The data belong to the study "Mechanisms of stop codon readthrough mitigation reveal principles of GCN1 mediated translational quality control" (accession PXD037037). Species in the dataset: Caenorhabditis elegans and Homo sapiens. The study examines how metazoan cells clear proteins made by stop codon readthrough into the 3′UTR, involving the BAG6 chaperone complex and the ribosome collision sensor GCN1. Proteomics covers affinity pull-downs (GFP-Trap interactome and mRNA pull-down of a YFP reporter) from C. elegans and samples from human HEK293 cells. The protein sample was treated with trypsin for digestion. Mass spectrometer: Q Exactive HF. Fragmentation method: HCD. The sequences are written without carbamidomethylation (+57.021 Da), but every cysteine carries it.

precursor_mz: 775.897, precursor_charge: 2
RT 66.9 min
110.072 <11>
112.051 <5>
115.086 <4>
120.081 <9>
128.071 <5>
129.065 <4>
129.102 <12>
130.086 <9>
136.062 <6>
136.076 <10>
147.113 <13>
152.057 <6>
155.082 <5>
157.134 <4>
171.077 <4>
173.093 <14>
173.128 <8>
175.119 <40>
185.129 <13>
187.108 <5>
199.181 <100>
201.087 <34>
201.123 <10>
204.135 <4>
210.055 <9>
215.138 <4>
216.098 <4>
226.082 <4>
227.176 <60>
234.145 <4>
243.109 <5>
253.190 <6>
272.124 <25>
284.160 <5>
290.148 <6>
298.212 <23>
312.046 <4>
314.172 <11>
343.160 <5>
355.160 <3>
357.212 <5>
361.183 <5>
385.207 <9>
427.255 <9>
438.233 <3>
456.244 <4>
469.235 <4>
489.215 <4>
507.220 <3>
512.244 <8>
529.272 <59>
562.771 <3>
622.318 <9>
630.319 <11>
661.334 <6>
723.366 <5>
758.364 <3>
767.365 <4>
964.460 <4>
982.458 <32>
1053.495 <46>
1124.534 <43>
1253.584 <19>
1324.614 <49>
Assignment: IIAEAAN[Ammonia-loss]GPTTPAADR
Reliability: 70%
Neutral mass: 1549.779 Da
What each peak is:
110.072 <11> <unknown>
112.051 <5> <unknown>
115.086 <4> <unknown>
120.081 <9> <unknown>
128.071 <5> <unknown>
129.065 <4> <unknown>
129.102 <12> <unknown>
130.086 <9> <unknown>
136.062 <6> <unknown>
136.076 <10> <unknown>
147.113 <13> <unknown>
152.057 <6> <unknown>
155.082 <5> <int(GP)>
157.134 <4> <int(IA-CO)>
171.077 <4> <unknown>
173.093 <14> <int(AE-CO)>
173.128 <8> <unknown>
175.119 <40> <y1>
185.129 <13> <int(IA)>
187.108 <5> <unknown>
199.181 <100> <a2>
201.087 <34> <int(AE)>
201.123 <10> <unknown>
204.135 <4> <unknown>
210.055 <9> <unknown>
215.138 <4> <unknown>
216.098 <4> <unknown>
226.082 <4> <int(AN[Ammonia-loss]G)>
227.176 <60> <b2>
234.145 <4> <unknown>
243.109 <5> <unknown>
253.190 <6> <unknown>
272.124 <25> <int(AEA)>
284.160 <5> <unknown>
290.148 <6> <y2>
298.212 <23> <b3>
312.046 <4> <unknown>
314.172 <11> <int(IAE)>
343.160 <5> <int(AEAA)>
355.160 <3> <int(PAAD)>
357.212 <5> <unknown>
361.183 <5> <y3>
385.207 <9> <int(IAEA)>
427.255 <9> <b4>
438.233 <3> <unknown>
456.244 <4> <unknown>
469.235 <4> <unknown>
489.215 <4> <unknown>
507.220 <3> <unknown>
512.244 <8> <y5-NH3>
529.272 <59> <y5>
562.771 <3> <y12++>
622.318 <9> <unknown>
630.319 <11> <y6>
661.334 <6> <unknown>
723.366 <5> <b8>
758.364 <3> <unknown>
767.365 <4> <unknown>
964.460 <4> <unknown>
982.458 <32> <y10>
1053.495 <46> <y11>
1124.534 <43> <y12>
1253.584 <19> <y13>
1324.614 <49> <y14>